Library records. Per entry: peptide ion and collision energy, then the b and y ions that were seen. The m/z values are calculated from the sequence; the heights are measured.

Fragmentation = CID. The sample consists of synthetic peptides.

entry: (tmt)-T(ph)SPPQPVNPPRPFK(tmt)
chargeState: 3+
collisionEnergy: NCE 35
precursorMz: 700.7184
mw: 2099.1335
peaks:
  376.276: 60  # y(1)
  411.184: 110  # b(1)
  485.805: 150  # y(6)++
  498.216: 60  # b(2)
  542.827: 40  # y(7)++
  595.269: 20  # b(3)
  620.397: 70  # y(3)
  640.887: 180  # y(9)++
  692.322: 90  # b(4)
  704.917: 20  # y(10)++
  740.879: 20  # b(11)++
  753.443: 140  # y(11)++
  801.970: 1000  # y(12)++
  820.380: 50  # b(5)
  845.486: 720  # y(13)++
  862.940: 10  # b(13)++
  917.433: 30  # b(6)
  970.604: 60  # y(6)
  1016.502: 10  # b(7)
  1084.646: 20  # y(7)
  1130.544: 30  # b(8)
  1280.768: 30  # y(9)

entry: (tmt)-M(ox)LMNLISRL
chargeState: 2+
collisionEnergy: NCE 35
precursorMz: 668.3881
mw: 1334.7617
peaks:
  288.203: 56  # y(2)
  358.227: 222  # y(6)++
  375.235: 167  # y(3)
  377.206: 222  # b(1)
  488.319: 167  # y(4)
  490.290: 167  # b(2)
  601.403: 1000  # y(5)
  602.841: 833  # b(8)++
  621.330: 167  # b(3)
  715.446: 278  # y(6)
  735.373: 278  # b(4)
  846.487: 389  # y(7)
  848.457: 444  # b(5)
  959.571: 667  # y(8)
  961.541: 444  # b(6)
  1048.573: 111  # b(7)

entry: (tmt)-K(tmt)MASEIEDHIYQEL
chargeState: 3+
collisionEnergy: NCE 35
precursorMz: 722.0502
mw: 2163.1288
peaks:
  389.203: 21  # y(3)
  395.257: 21  # b(3)++
  503.294: 62  # b(5)++
  523.743: 21  # y(8)++
  552.266: 62  # y(4)
  559.836: 21  # b(6)++
  587.428: 42  # b(1)
  624.357: 167  # b(7)++
  644.806: 21  # y(10)++
  665.350: 62  # y(5)
  681.871: 729  # b(8)++
  688.322: 42  # y(11)++
  750.400: 1000  # b(9)++
  802.409: 42  # y(6)
  806.942: 854  # b(10)++
  888.474: 563  # b(11)++
  952.503: 125  # b(12)++
  1005.580: 83  # b(5)
  1017.024: 21  # b(13)++
  1362.734: 21  # b(8)

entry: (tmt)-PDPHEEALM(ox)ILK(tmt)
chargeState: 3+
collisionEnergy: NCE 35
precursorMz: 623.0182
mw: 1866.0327
peaks:
  375.243: 30  # y(4)++
  376.276: 250  # y(1)
  403.206: 20  # b(5)++
  431.785: 20  # y(5)++
  442.250: 720  # b(2)
  467.727: 60  # b(6)++
  489.360: 420  # y(2)
  503.246: 270  # b(7)++
  559.788: 180  # b(8)++
  596.346: 20  # y(8)++
  602.444: 320  # y(3)
  633.305: 540  # b(9)++
  664.876: 10  # y(9)++
  676.362: 110  # b(4)
  689.847: 440  # b(10)++
  713.402: 1000  # y(10)++
  746.389: 130  # b(11)++
  749.479: 170  # y(4)
  805.404: 10  # b(5)
  862.563: 40  # y(5)
  933.600: 30  # y(6)
  934.447: 30  # b(6)
  1005.484: 30  # b(7)
  1062.643: 10  # y(7)
  1118.568: 30  # b(8)
  1191.686: 10  # y(8)

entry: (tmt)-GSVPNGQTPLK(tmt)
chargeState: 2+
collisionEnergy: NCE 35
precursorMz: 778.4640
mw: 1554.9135
peaks:
  287.192: 60  # b(1)
  374.224: 350  # b(2)
  376.276: 230  # y(1)
  473.292: 550  # b(3)
  489.360: 20  # y(2)
  542.322: 30  # y(8)++
  586.413: 600  # y(3)
  591.856: 20  # y(9)++
  684.388: 90  # b(5)
  687.460: 200  # y(4)
  741.409: 40  # b(6)
  815.519: 20  # y(5)
  869.468: 180  # b(7)
  872.540: 120  # y(6)
  970.516: 280  # b(8)
  986.583: 40  # y(7)
  1067.568: 40  # b(9)
  1083.636: 1000  # y(8)
  1180.652: 110  # b(10)
  1182.704: 50  # y(9)
  1269.736: 20  # y(10)

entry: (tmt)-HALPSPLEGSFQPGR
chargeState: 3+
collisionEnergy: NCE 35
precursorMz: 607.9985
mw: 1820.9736
peaks:
  175.119: 10  # y(1)
  276.179: 20  # b(3)++
  329.193: 410  # y(3)
  367.229: 30  # b(1)
  368.221: 60  # b(5)++
  416.748: 30  # b(6)++
  438.266: 50  # b(2)
  439.212: 50  # y(8)++
  457.252: 190  # y(4)
  473.290: 220  # b(7)++
  537.811: 1000  # b(8)++
  544.280: 390  # y(10)++
  551.350: 810  # b(3)
  566.322: 340  # b(9)++
  587.796: 40  # y(11)++
  636.323: 670  # y(12)++
  683.372: 110  # b(11)++
  691.352: 190  # y(6)
  692.865: 90  # y(13)++
  735.435: 430  # b(5)
  747.401: 870  # b(12)++
  748.374: 860  # y(7)
  795.927: 10  # b(13)++
  824.438: 40  # b(14)++
  832.488: 10  # b(6)
  877.416: 250  # y(8)
  945.572: 50  # b(7)
  990.500: 40  # y(9)
  1074.615: 20  # b(8)
  1087.553: 60  # y(10)
  1174.585: 10  # y(11)

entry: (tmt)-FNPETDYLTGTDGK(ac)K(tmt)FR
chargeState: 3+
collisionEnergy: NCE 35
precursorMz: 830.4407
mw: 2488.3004
peaks:
  377.239: 70  # b(1)
  453.790: 1000  # y(5)++
  491.282: 300  # b(2)
  511.303: 90  # y(6)++
  588.334: 20  # b(3)
  590.338: 90  # y(8)++
  640.862: 70  # y(9)++
  717.377: 190  # b(4)
  778.935: 950  # y(11)++
  818.425: 140  # b(5)
  886.973: 210  # y(13)++
  906.572: 260  # y(5)
  933.452: 600  # b(6)
  951.494: 30  # y(14)++
  1000.020: 620  # y(15)++
  1021.599: 110  # y(6)
  1057.042: 240  # y(16)++
  1096.515: 180  # b(7)
  1122.647: 90  # y(7)
  1158.102: 120  # b(16)++
  1179.668: 110  # y(8)
  1209.599: 140  # b(8)
  1280.716: 240  # y(9)
  1310.647: 60  # b(9)
  1393.800: 30  # y(10)
  1556.863: 60  # y(11)
  1583.743: 220  # b(12)

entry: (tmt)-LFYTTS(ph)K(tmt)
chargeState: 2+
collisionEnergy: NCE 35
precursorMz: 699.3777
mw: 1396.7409
peaks:
  343.254: 500  # b(1)
  376.276: 1000  # y(1)
  490.323: 480  # b(2)
  528.254: 30  # y(6)++
  543.274: 110  # y(2)
  644.322: 100  # y(3)
  653.386: 380  # b(3)
  745.369: 120  # y(4)
  754.434: 220  # b(4)
  855.481: 160  # b(5)
  908.433: 200  # y(5)
  1022.480: 70  # b(6)
  1055.501: 310  # y(6)

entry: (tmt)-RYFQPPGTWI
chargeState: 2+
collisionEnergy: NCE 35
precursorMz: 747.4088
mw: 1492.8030
peaks:
  318.181: 30  # y(2)
  386.271: 50  # b(1)
  461.261: 60  # b(5)++
  509.787: 60  # b(6)++
  538.298: 70  # b(7)++
  549.335: 20  # b(2)
  573.303: 90  # y(5)
  588.822: 340  # b(8)++
  670.356: 1000  # y(6)
  681.861: 550  # b(9)++
  696.403: 130  # b(3)
  798.414: 10  # y(7)
  824.462: 850  # b(4)
  921.514: 70  # b(5)
  1075.589: 50  # b(7)
  1176.636: 150  # b(8)
  1362.716: 10  # b(9)

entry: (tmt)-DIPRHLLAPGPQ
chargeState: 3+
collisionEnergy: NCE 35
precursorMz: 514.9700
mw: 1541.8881
peaks:
  244.129: 260  # y(2)
  301.151: 50  # y(3)
  345.197: 40  # b(1)
  356.221: 10  # b(4)++
  398.203: 890  # y(4)
  424.751: 20  # b(5)++
  458.281: 10  # b(2)
  469.241: 210  # y(5)
  481.293: 50  # b(6)++
  537.835: 390  # b(7)++
  573.353: 840  # b(8)++
  582.325: 10  # y(6)
  599.856: 30  # y(11)++
  621.880: 60  # b(9)++
  650.390: 1000  # b(10)++
  698.917: 30  # b(11)++

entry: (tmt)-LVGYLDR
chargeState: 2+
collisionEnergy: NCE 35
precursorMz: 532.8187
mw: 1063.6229
peaks:
  175.119: 270  # y(1)
  343.254: 140  # b(1)
  442.323: 110  # b(2)
  499.344: 60  # b(3)
  566.293: 20  # y(4)
  623.315: 140  # y(5)
  662.407: 170  # b(4)
  722.383: 200  # y(6)
  775.492: 180  # b(5)
  890.518: 1000  # b(6)

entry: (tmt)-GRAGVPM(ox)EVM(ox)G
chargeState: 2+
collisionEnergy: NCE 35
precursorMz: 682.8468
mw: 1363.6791
peaks:
  223.075: 80  # y(2)
  287.192: 20  # b(1)
  322.143: 260  # y(3)
  384.240: 90  # b(6)++
  443.293: 50  # b(2)
  451.186: 20  # y(4)
  457.758: 80  # b(7)++
  514.330: 60  # b(3)
  522.279: 890  # b(8)++
  539.755: 460  # y(10)++
  571.351: 580  # b(4)
  598.221: 20  # y(5)
  645.331: 700  # b(10)++
  670.420: 1000  # b(5)
  695.274: 460  # y(6)
  767.473: 20  # b(6)
  794.342: 30  # y(7)
  851.364: 30  # y(8)
  914.508: 50  # b(7)
  922.401: 20  # y(9)
  1043.551: 110  # b(8)
  1078.502: 90  # y(10)
  1142.619: 190  # b(9)

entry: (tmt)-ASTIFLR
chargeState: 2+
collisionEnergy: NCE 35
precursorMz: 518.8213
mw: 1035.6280
peaks:
  175.119: 250  # y(1)
  288.203: 30  # y(2)
  301.207: 80  # b(1)
  388.239: 50  # b(2)
  435.271: 40  # y(3)
  489.287: 190  # b(3)
  548.355: 40  # y(4)
  602.371: 650  # b(4)
  649.403: 60  # y(5)
  736.435: 250  # y(6)
  749.440: 1000  # b(5)
  862.524: 470  # b(6)